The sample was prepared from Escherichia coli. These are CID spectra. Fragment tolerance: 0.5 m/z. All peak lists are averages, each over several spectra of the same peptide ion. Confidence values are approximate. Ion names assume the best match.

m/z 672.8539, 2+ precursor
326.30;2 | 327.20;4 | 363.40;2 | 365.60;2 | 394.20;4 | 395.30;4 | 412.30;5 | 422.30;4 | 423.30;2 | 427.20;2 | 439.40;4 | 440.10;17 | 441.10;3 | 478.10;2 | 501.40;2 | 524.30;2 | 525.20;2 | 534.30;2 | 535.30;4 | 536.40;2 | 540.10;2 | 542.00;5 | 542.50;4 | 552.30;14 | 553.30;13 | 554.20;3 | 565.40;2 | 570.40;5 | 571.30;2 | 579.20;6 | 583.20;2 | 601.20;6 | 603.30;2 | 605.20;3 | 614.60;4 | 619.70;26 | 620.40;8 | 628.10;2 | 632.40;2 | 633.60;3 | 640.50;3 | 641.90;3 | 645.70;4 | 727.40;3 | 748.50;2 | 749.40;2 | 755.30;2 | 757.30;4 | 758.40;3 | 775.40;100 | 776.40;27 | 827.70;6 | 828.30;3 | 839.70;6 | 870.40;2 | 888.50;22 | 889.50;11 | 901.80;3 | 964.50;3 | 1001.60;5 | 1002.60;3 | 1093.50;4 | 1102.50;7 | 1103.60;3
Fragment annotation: y5 579.20; y7 775.40; y8 888.50; y9 1001.60; b5 570.40; y7-H2O 757.30; b3-NH3 327.20; b4-NH3 440.10; b5-H2O 552.30; b7-H2O 748.50; b7-NH3 749.40; b9-H2O 964.50; b10-H2O 1093.50; b4-NH3 13C 441.10; b5 13C 571.30; y7 13C 776.40; y8 13C 889.50; y9 13C 1002.60
Top candidate: QNTLLPVTDESK
Confidence: 99%
PTMs: none | Molecular formula: C57H97N15O22 | Calculated mass: 1343.6933 Da | Backbone bonds with an ion: 4 of 11 | Organism: Escherichia coli | Order not shown by the fragments: Q1-T3, P6-V7, T8-K12